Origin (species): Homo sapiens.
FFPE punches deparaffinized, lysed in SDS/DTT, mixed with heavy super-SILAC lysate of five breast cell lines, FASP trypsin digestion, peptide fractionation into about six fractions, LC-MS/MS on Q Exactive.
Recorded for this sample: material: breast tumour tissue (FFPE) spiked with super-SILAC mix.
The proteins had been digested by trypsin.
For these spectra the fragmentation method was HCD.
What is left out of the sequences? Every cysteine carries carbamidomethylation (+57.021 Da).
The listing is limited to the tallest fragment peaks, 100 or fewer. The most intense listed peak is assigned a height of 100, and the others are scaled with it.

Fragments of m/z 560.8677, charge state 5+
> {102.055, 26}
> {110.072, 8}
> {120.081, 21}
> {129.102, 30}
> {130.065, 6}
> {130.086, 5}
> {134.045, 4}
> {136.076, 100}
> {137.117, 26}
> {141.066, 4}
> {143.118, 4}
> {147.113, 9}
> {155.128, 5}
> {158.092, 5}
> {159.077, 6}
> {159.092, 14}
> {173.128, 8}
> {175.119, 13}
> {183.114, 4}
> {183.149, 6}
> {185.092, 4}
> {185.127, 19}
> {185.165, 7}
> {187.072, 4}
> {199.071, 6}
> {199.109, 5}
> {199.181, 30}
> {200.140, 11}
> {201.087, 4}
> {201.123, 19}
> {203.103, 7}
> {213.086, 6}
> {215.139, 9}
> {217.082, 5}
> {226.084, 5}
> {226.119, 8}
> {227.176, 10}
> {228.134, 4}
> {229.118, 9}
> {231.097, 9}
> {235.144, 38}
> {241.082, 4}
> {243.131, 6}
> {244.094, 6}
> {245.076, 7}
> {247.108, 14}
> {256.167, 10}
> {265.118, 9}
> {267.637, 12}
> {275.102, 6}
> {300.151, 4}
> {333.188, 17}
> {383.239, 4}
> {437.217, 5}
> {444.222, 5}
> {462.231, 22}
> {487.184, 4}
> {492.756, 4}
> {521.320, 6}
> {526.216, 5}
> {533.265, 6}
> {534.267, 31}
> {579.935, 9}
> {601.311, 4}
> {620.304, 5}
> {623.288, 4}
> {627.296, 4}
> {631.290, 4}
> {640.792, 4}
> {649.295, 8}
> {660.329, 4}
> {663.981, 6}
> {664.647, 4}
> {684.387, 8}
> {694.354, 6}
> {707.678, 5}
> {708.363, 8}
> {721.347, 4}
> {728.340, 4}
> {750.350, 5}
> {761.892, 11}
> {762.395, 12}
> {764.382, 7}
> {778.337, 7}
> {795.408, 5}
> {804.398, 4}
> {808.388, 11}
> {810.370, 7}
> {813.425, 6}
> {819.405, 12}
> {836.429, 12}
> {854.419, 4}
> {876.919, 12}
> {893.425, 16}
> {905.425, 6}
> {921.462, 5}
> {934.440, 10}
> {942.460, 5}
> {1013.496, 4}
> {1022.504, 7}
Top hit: YVENNKNADN[+0.9840]DWFRLESNKEGTR, probability 80%; else other, probability 20%
Neutral mass: 2799.302 Da
Ions assigned: 175.119 = y1 | 333.188 = y3 | 462.231 = y4 | 761.892 = y12^2 | 819.405 = y13^2 | 876.919 = y14^2 | 934.440 = y15^2 | 623.288 = y15^3 | 158.092 = y1-17 | 444.222 = y4-18 | 235.144 = a2 | 102.055 = Imm-E | 120.081 = Imm-F | 136.076 = Imm-Y | 159.092 = Imm-W | 762.395 = y12^2 13C